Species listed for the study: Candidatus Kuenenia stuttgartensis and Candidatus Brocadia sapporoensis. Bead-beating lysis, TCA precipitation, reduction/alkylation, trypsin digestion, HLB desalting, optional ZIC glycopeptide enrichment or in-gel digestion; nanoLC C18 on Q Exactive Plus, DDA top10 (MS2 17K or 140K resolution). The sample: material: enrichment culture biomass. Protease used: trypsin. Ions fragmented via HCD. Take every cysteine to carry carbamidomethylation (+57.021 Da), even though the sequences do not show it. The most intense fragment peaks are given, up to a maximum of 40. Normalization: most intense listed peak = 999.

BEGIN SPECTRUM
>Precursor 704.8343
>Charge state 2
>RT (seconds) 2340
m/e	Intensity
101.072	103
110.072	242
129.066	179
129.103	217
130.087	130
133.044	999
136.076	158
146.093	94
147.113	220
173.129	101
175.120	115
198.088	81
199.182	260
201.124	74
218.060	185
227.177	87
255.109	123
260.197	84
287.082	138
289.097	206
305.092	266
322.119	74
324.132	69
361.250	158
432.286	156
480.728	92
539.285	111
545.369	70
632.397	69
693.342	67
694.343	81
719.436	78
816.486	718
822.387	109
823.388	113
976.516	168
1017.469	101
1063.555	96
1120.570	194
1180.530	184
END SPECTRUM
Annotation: 147.113 [y1], 260.197 [y2], 361.250 [y3], 432.286 [y4], 545.369 [y5], 632.397 [y6], 719.436 [y7], 816.486 [y8], 976.516 [y9], 1063.555 [y10], 1120.570 [y11], 129.066 [b2], 289.097 [b3], 129.103 [y1-H2O], 130.087 [y1-NH3], 101.072 [a2], 287.082 [int(CGS-H2O)], 305.092 [int(CGS)], 133.044 [imm C(cam)]
Likeliest peptide: GACGSCPSSLATLK
Estimated confidence: very high
Formula: C56H97N17O21S2; Precursor mass error: +3.8 ppm; Share of listed intensity explained: 63%; Protein match: NIF system FeS cluster assembly NifU C-terminal domain-containing protein (KsCSTR_27240, Q1Q0K4); Location: 39-52; Taxon: Kuenenia stuttgartiensis; Order taken from the database: G1-A2